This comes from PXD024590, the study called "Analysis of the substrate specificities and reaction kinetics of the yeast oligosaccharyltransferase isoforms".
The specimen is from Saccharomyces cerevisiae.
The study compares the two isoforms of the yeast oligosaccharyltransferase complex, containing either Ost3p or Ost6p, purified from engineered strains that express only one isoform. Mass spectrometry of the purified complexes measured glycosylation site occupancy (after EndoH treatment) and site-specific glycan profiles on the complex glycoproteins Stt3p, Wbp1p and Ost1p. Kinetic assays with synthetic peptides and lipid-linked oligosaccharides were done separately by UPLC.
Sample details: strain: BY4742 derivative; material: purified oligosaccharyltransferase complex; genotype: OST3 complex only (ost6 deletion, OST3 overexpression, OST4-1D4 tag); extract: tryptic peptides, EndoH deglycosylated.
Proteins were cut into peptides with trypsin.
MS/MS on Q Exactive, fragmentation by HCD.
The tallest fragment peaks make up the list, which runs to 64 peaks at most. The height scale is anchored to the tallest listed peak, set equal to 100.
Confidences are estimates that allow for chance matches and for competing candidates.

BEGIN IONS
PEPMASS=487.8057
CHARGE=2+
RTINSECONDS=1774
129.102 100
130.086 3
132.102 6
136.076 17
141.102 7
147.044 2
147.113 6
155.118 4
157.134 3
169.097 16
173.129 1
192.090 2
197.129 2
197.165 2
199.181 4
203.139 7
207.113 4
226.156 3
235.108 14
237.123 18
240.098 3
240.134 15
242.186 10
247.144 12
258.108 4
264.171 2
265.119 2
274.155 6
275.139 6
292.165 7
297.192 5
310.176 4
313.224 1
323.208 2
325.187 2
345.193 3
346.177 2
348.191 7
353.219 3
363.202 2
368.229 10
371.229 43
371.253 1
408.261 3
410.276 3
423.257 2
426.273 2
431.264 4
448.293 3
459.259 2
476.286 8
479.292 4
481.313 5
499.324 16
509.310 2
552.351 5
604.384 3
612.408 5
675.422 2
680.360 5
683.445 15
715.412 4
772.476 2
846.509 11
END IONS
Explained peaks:
132.102: y(1)
203.139: y(2)
371.229: y(4)
499.324: y(5)
612.408: y(6)
683.445: y(7)
846.509: y(8)
292.165: b(2)
363.202: b(3)
476.286: b(4)
604.384: b(5)
772.476: b(7)
353.219: y(4)-H2O
274.155: b(2)-H2O
275.139: b(2)-NH3
345.193: b(3)-H2O
346.177: b(3)-NH3
459.259: b(4)-NH3
264.171: a(2)
448.293: a(4)
479.292: prec-NH3++
240.134: internal-PAA
297.192: internal-KPA
313.224: internal-AIK
348.191: internal-YAI
368.229: internal-KPAA
410.276: internal-AIKP
136.076: imm. Y
Ranking:
- KYAIKPAAL (prob. 0.99)
Mass error: +0.8 ppm
Bonds covered: 7 of 8
Protein's organism: Saccharomyces cerevisiae
Precursor neutral mass: 973.597 Da
Order taken from the database: P6-A7